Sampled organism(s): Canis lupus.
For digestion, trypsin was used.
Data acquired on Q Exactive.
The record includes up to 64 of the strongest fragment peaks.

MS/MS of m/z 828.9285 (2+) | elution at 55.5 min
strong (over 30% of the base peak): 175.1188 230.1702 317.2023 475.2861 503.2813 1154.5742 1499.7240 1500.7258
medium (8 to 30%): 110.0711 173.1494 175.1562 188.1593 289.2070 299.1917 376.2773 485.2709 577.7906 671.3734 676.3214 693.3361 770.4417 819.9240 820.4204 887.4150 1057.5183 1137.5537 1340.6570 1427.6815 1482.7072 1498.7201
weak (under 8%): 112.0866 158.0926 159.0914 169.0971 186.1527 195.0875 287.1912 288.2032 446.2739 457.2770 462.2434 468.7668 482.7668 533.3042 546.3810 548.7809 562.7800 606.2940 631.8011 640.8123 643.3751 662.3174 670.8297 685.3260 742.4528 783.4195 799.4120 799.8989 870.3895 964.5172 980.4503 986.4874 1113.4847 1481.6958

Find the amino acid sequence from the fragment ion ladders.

The precursor is at m/z 828.9285, its charge is 2+, and its neutral mass is 1655.842 Da.

Take water plus a proton (19.018) as the start and read the y series from the C-terminus:
y1 175.1188: +156.1010 = R
y2 288.2032: +113.0844 = L/I
y4 446.2739: +158.0707 = a gap that may be A + S, or G + T (this step gives no order)
y5 533.3042: +87.0303 = S
y6 693.3361: +160.0319 = C(+57.02)
y8 887.4150: +194.0789 = a gap that may be G + H (this step gives no order)
y9 986.4874: +99.0724 = V
y10 1057.5183: +71.0309 = A
y11 1154.5742: +97.0559 = P
y12 1340.6570: +186.0828 = W
Last y -> MH+ (whole peptide): 316.19 = S with the terminal +229.16

b series (read from the N-terminus; start 1.007, a proton):
b1 317.2023: +316.1950 = S with the terminal +229.16
b2 503.2813: +186.0790 = W
b4 671.3734: +168.0921 = a gap that may be A + P (this step gives no order)
b5 770.4417: +99.0683 = V
b7 964.5172: +194.0755 = a gap that may be G + H (this step gives no order)

Combined: (+229.16)-SWPAV[gap 194.0755]C(+57.02)S[gap 158.0707]LR. These steps give only the mass of each gap. I and L are not distinguished.

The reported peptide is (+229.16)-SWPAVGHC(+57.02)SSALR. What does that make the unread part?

GH accounts for the 194.0755 gap (calc. 194.080).
SA accounts for the 158.0707 gap (calc. 158.069).
Its calculated mass is 1655.840 Da, and the precursor gives 1655.842.

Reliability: secure
Annotated peaks: 110.0711 -> Imm-H, 112.0866 -> Imm-R-NH3, 158.0926 -> y1-NH3, 159.0914 -> Imm-W, 169.0971 -> int. PA, 175.1188 -> y1, 195.0875 -> int. GH, 230.1702 -> intact tag, 288.2032 -> y2, 289.2070 -> a1, 317.2023 -> b1, 446.2739 -> y4, 462.2434 -> int. PAVGH, 475.2861 -> a2, 482.7668 -> b7++, 485.2709 -> b2-H2O, 503.2813 -> b2, 533.3042 -> y5, 562.7800 -> b8++, 577.7906 -> y11++, 606.2940 -> b9++, 640.8123 -> b10-H2O++, 643.3751 -> a4, 662.3174 -> y12-NH3++, 670.8297 -> y12++, 671.3734 -> b4, 685.3260 -> b11++, 693.3361 -> y6, 770.4417 -> b5, 819.9240 -> precursor-H2O++, 820.4204 -> precursor-NH3++, 870.3895 -> y8-NH3, 887.4150 -> y8, 964.5172 -> b7, 986.4874 -> y9, 1057.5183 -> y10, 1137.5537 -> y11-NH3, 1154.5742 -> y11, 1340.6570 -> y12